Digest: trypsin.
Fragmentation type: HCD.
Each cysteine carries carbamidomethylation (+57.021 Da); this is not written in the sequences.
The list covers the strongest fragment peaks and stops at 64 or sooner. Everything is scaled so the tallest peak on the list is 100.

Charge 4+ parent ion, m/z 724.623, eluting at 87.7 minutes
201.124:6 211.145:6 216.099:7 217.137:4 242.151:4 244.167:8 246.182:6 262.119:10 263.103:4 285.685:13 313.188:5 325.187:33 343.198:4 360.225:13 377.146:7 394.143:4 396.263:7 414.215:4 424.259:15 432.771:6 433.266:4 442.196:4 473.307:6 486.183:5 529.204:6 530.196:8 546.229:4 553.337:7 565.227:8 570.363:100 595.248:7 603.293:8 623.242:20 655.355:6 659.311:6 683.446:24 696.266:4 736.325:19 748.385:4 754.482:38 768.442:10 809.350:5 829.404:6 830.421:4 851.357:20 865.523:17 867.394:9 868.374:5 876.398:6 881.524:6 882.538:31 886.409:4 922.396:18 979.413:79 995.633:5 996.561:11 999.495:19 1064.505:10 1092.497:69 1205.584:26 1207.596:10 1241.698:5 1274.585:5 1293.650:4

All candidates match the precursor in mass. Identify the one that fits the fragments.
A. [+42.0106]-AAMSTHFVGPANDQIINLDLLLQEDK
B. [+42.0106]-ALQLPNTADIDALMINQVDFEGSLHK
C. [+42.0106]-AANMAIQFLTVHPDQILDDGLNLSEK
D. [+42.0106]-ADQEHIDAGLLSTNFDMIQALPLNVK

D, which is [+42.0106]-ADQEHIDAGLLSTNFDMIQALPLNVK.

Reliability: high, 99%
Assigned peaks: y5 (570.363) | b9 (979.413) | b10 (1092.497) | y7 (754.482) | internal PLN (325.187) | y8 (882.538) | b11 (1205.584) | y6 (683.446) | b5 (623.242) | b7 (851.357) | b6 (736.325) | b8 (922.396) | y8-NH3 (865.523) | internal PLNV (424.259) | y3 (360.225) | y5 2+ (285.685) | a10 (1064.505) | internal NF (262.119) | b11 2+ (603.293) | internal NFD (377.146) | y5-NH3 (553.337) | internal TN (216.099) | a5 (595.248) | internal LP (211.145) | internal LS (201.124) | y4 (473.307) | y2 (246.182) | b16-H2O 2+ (876.398) | y9 (995.633) | b12-H2O (1274.585) | y11 (1241.698) | b4 (486.183) | internal IQA (313.188) | internal FD (263.103) | y3-NH3 (343.198) | internal IQ (242.151) | internal FDM (394.143) | y8-NH3 2+ (433.266)